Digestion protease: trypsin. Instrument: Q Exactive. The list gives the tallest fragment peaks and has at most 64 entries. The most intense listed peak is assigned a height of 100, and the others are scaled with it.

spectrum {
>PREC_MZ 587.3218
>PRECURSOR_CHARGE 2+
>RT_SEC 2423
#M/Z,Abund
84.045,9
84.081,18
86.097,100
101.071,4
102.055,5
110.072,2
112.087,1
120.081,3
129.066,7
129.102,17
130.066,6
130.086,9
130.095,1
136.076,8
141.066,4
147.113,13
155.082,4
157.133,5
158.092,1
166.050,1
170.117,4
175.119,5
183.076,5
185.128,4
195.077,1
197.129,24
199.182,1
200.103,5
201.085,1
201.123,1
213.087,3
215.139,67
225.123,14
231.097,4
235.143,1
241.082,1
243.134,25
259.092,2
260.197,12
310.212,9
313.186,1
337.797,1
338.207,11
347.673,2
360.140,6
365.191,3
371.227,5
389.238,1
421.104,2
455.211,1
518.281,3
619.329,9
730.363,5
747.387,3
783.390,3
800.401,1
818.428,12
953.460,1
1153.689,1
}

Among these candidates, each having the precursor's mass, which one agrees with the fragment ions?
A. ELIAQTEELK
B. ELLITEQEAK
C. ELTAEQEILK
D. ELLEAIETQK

A
The matched b and y ions number 8 for A, 3 for B, 3 for C and 3 for D.

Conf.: 0.99
Interpreted peaks: y1 (147.113), y2 (260.197), y3 (389.238), y4 (518.281), y5 (619.329), y6 (747.387), y7 (818.428), b2 (243.134), y1-18 (129.102), y1-17 (130.086), y3-18 (371.227), y6-17 (730.363), y6-18(2+) (365.191), b2-18 (225.123), b3-18 (338.207), a1 (102.055), a2 (215.139), internal IA-28 (157.133), internal IA (185.128), internal AQ (200.103), internal TE-18 (213.087), internal TE (231.097), internal EE-18 (241.082), internal EE (259.092), internal IAQ (313.186), internal TEE (360.140), Imm-E-18 (84.045), Imm-K-17 (84.081), Imm-L/I (86.097), Imm-Q (101.071)